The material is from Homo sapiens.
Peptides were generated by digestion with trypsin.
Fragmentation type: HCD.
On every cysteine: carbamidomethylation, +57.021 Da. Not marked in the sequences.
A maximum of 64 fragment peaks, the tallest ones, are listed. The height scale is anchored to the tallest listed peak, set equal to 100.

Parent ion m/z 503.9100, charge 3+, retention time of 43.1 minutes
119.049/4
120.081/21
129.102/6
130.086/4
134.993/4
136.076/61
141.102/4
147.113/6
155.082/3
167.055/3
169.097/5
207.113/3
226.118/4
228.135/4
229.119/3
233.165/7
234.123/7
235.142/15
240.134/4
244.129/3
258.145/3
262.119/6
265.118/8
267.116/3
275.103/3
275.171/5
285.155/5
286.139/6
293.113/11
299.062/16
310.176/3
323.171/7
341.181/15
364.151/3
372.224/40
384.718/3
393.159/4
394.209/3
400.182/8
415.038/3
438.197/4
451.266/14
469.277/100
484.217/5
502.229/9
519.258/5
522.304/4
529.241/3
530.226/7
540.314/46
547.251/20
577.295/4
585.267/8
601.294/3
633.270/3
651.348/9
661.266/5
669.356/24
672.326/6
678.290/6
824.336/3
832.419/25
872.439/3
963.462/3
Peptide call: N[+0.9840]GLNFMYEAPPGAK
Confidence in the match: moderate, 75%
Next best: NGLN[+0.9840]FMYEAPPGAK [very low, 10%]
Too few site-determining ions to place the modification firmly.
Protein match: Corepressor interacting with RBPJ 1 (CIR1, Q86X95)
Taxon: Homo sapiens
Explained peaks (first sequence):
ion	m/z
immonium F	120.081
y1-H2O	129.102
y1-NH3	130.086
immonium Y	136.076
int(AP-CO)	141.102
y1	147.113
int(PG)	155.082
int(AP)	169.097
int(PGA)	226.118
int(LN)	228.135
int(NF-CO)	234.123
y5 2+	235.142
a3	258.145
int(NF)	262.119
int(YE-CO)	265.118
int(YE-H2O)	275.103
y3	275.171
int(GLN)	285.155
b3	286.139
int(YE)	293.113
int(APPG)	323.171
int(YEA)	364.151
y4	372.224
int(NFM)	393.159
b4	400.182
y5	469.277
a5	519.258
b5-H2O	529.241
b5-NH3	530.226
y6	540.314
b5	547.251
y7-H2O	651.348
b6-NH3	661.266
y7	669.356
b6	678.290
y8	832.419
y9	963.462